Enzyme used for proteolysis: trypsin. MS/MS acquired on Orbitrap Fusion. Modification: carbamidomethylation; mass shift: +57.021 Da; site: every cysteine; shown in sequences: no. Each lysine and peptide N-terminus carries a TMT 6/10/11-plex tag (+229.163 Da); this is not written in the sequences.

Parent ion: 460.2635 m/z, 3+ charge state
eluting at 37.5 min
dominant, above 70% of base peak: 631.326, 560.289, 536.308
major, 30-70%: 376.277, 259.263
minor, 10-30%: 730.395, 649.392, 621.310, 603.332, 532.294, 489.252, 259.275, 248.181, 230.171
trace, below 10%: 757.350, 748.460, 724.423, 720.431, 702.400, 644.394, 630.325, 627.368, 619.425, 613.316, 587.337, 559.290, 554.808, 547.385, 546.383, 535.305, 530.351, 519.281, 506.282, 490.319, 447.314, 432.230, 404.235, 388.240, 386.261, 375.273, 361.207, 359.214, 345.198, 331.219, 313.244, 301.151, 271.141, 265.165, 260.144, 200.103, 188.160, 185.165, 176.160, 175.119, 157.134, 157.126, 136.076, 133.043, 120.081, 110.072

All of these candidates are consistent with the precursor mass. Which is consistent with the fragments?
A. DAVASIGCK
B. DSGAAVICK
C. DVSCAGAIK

(B)

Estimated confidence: confident
Identified fragments: 376.277 is y(1) +K; 536.308 is y(2) +C; 649.392 is y(3) +I; 748.460 is y(4) +V; 345.198 is b(1) +D; 432.230 is b(2) +S; 489.252 is b(3) +G; 560.289 is b(4) +A; 631.326 is b(5) +A; 730.395 is b(6) +V; 519.281 is y(2)-NH3; 260.144 is y(2)-NH3++; 613.316 is b(5)-H2O; 404.235 is a(2); 532.294 is a(4); 603.332 is a(5); 702.400 is a(6); 200.103 is int. GAA; 133.043 is C(cam) immonium; 230.171 is intact tag